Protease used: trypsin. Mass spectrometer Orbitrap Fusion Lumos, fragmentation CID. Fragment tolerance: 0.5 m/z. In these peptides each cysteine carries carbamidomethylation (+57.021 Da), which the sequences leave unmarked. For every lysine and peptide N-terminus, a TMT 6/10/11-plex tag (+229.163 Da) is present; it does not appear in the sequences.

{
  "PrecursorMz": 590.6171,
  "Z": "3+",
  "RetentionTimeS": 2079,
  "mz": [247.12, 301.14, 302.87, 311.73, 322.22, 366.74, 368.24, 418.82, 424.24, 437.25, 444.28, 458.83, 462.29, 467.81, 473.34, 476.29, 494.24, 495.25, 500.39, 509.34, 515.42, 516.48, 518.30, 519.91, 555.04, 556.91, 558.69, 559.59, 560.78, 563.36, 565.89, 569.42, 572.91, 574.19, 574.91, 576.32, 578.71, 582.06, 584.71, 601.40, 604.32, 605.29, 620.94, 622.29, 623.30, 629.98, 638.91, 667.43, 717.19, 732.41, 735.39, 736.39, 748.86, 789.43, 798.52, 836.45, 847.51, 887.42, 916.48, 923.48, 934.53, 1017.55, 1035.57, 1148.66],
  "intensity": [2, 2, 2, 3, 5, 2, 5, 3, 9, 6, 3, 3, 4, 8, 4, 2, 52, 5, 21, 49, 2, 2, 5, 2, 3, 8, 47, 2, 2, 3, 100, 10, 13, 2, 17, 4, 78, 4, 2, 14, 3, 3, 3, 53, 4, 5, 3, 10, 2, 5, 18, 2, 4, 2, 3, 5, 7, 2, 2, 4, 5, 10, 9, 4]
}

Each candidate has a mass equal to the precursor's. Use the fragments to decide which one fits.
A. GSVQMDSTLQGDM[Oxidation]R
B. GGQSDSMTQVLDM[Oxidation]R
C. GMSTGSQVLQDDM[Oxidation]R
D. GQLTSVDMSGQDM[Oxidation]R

A, which is GSVQMDSTLQGDM[Oxidation]R. How many b and y ions does each candidate match? 20 for A, 3 for B, 2 for C and 5 for D.

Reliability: 0.99
Marked peaks: 311.73 = y5++ | 322.22 = y2 | 368.24 = y6++ | 418.82 = y7++ | 424.24 = b6++ | 437.25 = y3 | 458.83 = b7-H2O++ | 462.29 = y8++ | 467.81 = b7++ | 473.34 = b3 | 494.24 = y4 | 495.25 = y4 iso1 | 509.34 = b8-H2O++ | 518.30 = b8++ | 565.89 = b9-H2O++ | 574.91 = b9++ | 576.32 = y10-H2O++ | 601.40 = b4 | 604.32 = y5-H2O | 605.29 = y5-NH3 | 622.29 = y5 | 623.30 = y5 iso1 | 629.98 = b10-H2O++ | 638.91 = b10++ | 667.43 = b11++ | 732.41 = b5 | 735.39 = y6 | 736.39 = y6 iso1 | 798.52 = b13++ | 836.45 = y7 | 847.51 = b6 | 923.48 = y8 | 934.53 = b7 | 1017.55 = b8-H2O | 1035.57 = b8 | 1148.66 = b9